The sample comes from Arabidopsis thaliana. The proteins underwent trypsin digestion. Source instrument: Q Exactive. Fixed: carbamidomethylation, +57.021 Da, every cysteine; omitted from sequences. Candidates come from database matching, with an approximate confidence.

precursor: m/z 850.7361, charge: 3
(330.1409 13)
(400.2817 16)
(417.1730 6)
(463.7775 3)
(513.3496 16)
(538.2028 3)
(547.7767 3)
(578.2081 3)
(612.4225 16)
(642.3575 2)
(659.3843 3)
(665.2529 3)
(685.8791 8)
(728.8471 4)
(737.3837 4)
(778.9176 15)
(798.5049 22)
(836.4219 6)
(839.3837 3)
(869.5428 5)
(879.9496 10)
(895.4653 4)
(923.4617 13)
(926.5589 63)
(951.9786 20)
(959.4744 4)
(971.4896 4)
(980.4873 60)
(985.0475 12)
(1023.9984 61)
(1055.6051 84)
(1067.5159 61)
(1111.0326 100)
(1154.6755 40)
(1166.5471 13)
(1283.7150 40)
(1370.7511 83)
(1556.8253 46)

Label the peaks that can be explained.
513.3496 y4; 612.4225 y5 +V; 798.5049 y6 +W; 869.5428 y7 +A; 926.5589 y8 +G; 463.7775 y8^2; 1055.6051 y9 +E; 1154.6755 y10 +V; 1283.7150 y11 +E; 642.3575 y11^2; 1370.7511 y12 +S; 685.8791 y12^2; 1556.8253 y13 +W; 778.9176 y13^2; 836.4219 y14^2 +D; 879.9496 y15^2 +S; 923.4617 y16^2 +S; 951.9786 y17^2 +G; 980.4873 y18^2 +G; 1023.9984 y19^2 +S; 1067.5159 y20^2 +S; 1111.0326 y21^2 +S; 330.1409 b3 +NSQ; 417.1730 b4 +S; 971.4896 y18-H2O^2; 1166.5471 y22-NH3^2

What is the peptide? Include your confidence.
NSQSSSGGSSDWSEVEGAWVLKPR (near certain, 99%)

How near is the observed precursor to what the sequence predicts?
Error in ppm: +3.2 (calculated m/z 850.7334).

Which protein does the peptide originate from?
AT5g47860/MCA23_20 (MCA23.20, Q9FIJ5), residues 78 to 101.

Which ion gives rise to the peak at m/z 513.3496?
The peak at m/z 513.3496 comes from y4, that is, the last 4 residues (LKPR), charge 1+.

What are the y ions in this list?
y4, y5, y6, y7, y8, y9, y10, y11, y12, y13, y14, y15, y16, y17, y18, y19, y20 and y21.